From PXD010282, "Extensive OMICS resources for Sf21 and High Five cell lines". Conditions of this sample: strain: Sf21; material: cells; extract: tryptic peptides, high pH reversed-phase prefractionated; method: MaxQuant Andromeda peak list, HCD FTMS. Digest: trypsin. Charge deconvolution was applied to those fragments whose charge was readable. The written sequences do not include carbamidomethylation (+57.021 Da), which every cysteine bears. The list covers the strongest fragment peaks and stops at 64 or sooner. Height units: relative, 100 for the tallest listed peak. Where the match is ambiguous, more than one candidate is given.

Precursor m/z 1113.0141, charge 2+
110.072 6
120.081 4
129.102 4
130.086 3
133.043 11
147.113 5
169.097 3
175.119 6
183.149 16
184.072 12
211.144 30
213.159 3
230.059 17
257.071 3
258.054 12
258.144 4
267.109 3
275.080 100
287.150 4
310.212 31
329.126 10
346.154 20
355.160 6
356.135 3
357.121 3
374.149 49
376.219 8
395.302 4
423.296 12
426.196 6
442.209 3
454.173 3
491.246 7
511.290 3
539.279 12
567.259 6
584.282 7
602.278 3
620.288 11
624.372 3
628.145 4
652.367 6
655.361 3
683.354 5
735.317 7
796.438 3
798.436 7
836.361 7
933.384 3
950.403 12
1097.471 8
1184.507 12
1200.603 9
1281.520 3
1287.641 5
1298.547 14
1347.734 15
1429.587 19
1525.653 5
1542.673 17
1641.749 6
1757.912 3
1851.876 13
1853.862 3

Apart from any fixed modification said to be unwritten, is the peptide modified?
No, there is none to report.

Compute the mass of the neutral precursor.
2224.014 Da = 2 × (m/z − 1.00728).

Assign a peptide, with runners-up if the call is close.
CNVPLVLMNSFNTDEDTQK
Chance of being right: 0.99

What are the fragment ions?
120.081: immonium F, 129.102: y1-H2O, 130.086: y1-NH3, 133.043: a1, 147.113: y1, 183.149: internal PL-CO, 211.144: internal PL, 213.159: internal LV, 257.071: b2-H2O, 258.054: b2-NH3, 258.144: y2-NH3, 275.080: b2, 310.212: internal VPL, 346.154: a3, 356.135: b3-H2O, 357.121: b3-NH3, 374.149: b3, 376.219: y3, 423.296: internal PLVL, 454.173: b4-NH3, 491.246: y4, 567.259: b5-NH3, 584.282: b5, 602.278: y5-H2O, 620.288: y5, 655.361: a6, 683.354: b6, 735.317: y6, 796.438: b7, 836.361: y7, 933.384: y8-NH3, 950.403: y8, 1097.471: y9, 1184.507: y10, 1281.520: y11-NH3, 1298.547: y11, 1429.587: y12, 1525.653: y13-NH3, 1542.673: y13, 1641.749: y14, 1851.876: y16

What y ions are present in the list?
y1, y3, y4, y5, y6, y7, y8, y9, y10, y11, y12, y13, y14 and y16.

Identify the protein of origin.
UTP--glucose-1-phosphate uridylyltransferase (LOC118277941, A0A9R0DH86, Spodoptera frugiperda), residues 167 to 185.

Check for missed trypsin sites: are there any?
Missed cleavages: none.